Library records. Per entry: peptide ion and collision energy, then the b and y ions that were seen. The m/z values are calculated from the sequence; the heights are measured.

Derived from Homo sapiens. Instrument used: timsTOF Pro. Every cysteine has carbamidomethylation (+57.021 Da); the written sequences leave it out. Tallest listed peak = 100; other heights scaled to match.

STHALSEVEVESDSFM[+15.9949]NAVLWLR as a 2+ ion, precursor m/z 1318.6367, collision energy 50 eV
288.203	36	y2
326.146	58	b3
397.183	57	b4
474.282	74	y3
510.267	84	b5
587.366	66	y4
726.342	75	b7
825.410	100	b8
871.515	30	y7
1053.521	28	b10
1165.619	14	y9
1252.651	13	y10
1367.678	59	y11

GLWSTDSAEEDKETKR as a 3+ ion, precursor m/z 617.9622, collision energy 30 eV
357.192	45	b3
404.262	57	y3
444.224	28	b4
517.759	64	y8^2
533.304	30	y4
545.272	37	b5
553.278	63	y9^2
596.794	60	y10^2
654.307	33	y11^2
661.399	20	y5
704.831	49	y12^2
748.347	87	y13^2
776.426	37	y6
841.387	100	y14^2
905.469	40	y7
1034.511	6	y8
1105.548	15	y9
1192.580	51	y10
1408.655	21	y12
1495.687	5	y13

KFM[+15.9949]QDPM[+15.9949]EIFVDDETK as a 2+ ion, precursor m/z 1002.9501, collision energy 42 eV
248.160	65	y2
377.203	51	y3
492.230	91	y4
607.257	24	y5
666.292	100	b5
706.325	46	y6
853.394	41	y7
910.380	60	b7
966.478	50	y8
1039.422	11	b8
1152.506	9	b9
1339.609	58	y11
1398.643	9	b11
1454.635	42	y12

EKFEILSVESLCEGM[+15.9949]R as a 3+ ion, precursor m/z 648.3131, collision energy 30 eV
334.628	85	y5^2
379.176	19	y3
380.716	100	b6^2
508.218	40	y4
647.340	19	b5
668.249	58	y5
760.424	41	b6
781.333	22	y6
847.456	23	b7
868.365	53	y7
946.524	31	b8
997.408	45	y8
1075.567	9	b9
1162.599	41	b10

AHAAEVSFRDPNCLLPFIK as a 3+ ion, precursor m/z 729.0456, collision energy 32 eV
209.103	34	b2
280.140	25	b3
351.178	56	b4
407.265	32	y3
480.220	23	b5
504.318	35	y4
542.762	28	b10^2
551.310	47	y9^2
579.289	34	b6
591.289	45	b11^2
617.402	22	y5
666.321	25	b7
686.874	37	y11^2
728.325	30	b13^2
730.486	27	y6
784.867	31	b14^2
803.924	23	y13^2
841.409	44	b15^2
853.458	14	y14^2
917.980	35	y15^2
953.498	40	y16^2
989.017	100	y17^2
1020.012	23	b18^2
1084.517	34	b10
1101.613	30	y9

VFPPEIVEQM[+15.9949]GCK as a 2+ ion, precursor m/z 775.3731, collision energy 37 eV
511.200	48	y4
570.292	36	b5
639.259	93	y5
768.302	100	y6
867.370	76	y7
980.454	69	y8
1206.549	50	y10
1303.602	69	y11

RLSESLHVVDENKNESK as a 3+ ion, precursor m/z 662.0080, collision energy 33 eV
360.188	71	y6^2
363.187	43	y3
412.225	100	b7^2
424.709	62	y7^2
461.759	57	b8^2
477.230	34	y4
486.267	31	b4
511.293	48	b9^2
568.807	78	b10^2
573.299	12	b5
581.291	66	y10^2
605.325	9	y5
633.328	76	b11^2
649.820	67	y11^2
686.383	43	b6
690.349	36	b12^2
811.418	57	b14^2
823.442	61	b7
848.411	19	y7
875.940	43	b15^2
963.438	17	y8
1062.506	53	y9
1161.575	9	y10

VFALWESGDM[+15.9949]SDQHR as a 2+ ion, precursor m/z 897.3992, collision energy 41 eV
247.144	72	b2
312.178	78	y2
318.181	34	b3
431.265	50	b4
440.236	49	y3
617.345	100	b5
642.295	91	y5
746.387	14	b6
961.379	36	y8

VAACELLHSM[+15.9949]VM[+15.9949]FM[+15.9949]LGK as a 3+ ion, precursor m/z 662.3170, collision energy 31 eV
242.150	60	b3
317.218	93	y3
402.181	27	b4
447.729	24	b8^2
464.254	73	y4
491.245	60	b9^2
546.250	75	y9^2
564.762	54	b10^2
611.322	60	y5
614.297	82	b11^2
614.780	72	y10^2
644.307	57	b6
671.322	56	y11^2
687.814	26	b12^2
727.864	65	y12^2
758.358	35	y6
792.385	53	y13^2
857.426	49	y7
872.400	97	y14^2
894.450	30	b8
907.919	100	y15^2
943.438	55	y16^2
1004.461	41	y8
1091.493	61	y9
1228.552	11	y10

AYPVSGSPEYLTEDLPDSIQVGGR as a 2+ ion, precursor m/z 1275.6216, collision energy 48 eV
289.162	37	y3
332.160	59	b3
388.230	68	y4
516.289	53	y5
518.261	62	b5
575.282	57	b6
629.373	38	y6
662.314	56	b7
716.405	42	y7
831.432	65	y8
888.410	32	b9
928.485	100	y9
1041.569	30	y10
1051.473	55	b10
1164.557	24	b11
1265.605	12	b12
1386.686	42	y13
1394.647	36	b13